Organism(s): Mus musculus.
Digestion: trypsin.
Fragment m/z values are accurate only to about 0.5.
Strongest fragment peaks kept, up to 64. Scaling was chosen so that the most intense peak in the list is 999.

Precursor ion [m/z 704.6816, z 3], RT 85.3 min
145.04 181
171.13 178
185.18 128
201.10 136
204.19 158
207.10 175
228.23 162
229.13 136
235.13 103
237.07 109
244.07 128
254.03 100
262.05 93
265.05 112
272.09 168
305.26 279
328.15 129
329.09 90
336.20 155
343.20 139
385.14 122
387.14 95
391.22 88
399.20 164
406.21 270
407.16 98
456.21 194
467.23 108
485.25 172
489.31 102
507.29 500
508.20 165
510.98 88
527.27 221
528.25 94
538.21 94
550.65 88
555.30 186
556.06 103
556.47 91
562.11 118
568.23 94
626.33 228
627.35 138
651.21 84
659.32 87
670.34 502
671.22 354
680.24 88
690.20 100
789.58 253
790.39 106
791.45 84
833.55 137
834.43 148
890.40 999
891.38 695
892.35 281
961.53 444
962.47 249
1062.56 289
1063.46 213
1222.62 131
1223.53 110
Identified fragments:
| m/z | ion |
|---|---|
| 204.19 | y2 |
| 305.26 | y3 |
| 406.21 | y4 |
| 507.29 | y5 |
| 670.34 | y6 |
| 833.55 | y7 |
| 961.53 | y9 |
| 1062.56 | y10 |
| 228.23 | b2 |
| 343.20 | b3 |
| 456.21 | b4 |
| 555.30 | b5 |
| 626.33 | b6 |
| 789.58 | b7 |
| 489.31 | y5-H2O |
| 890.40 | y8 or b8 |
| 1222.62 | b11 or y11 |
| 407.16 | y4 isotope |
| 508.20 | y5 isotope |
| 790.39 | b7 isotope |
| 962.47 | y9 isotope |
| 1063.46 | y10 isotope |
Peptide call: VKDIVAYTC[+57.0215]TAGYYTTTGK
Reliability: very strong
Modifications: carbamidomethylation on C9
Calculated monoisotopic mass: 2111.0245 Da
Error: -0.7 ppm
Intensity explained: 49%
From protein: Coagulation factor XIII B chain (F13b, Q07968)
Precursor neutral mass: 2111.023 Da
Order not shown by the fragments: V1-K2, T8-C9, A11-G12, G18-K19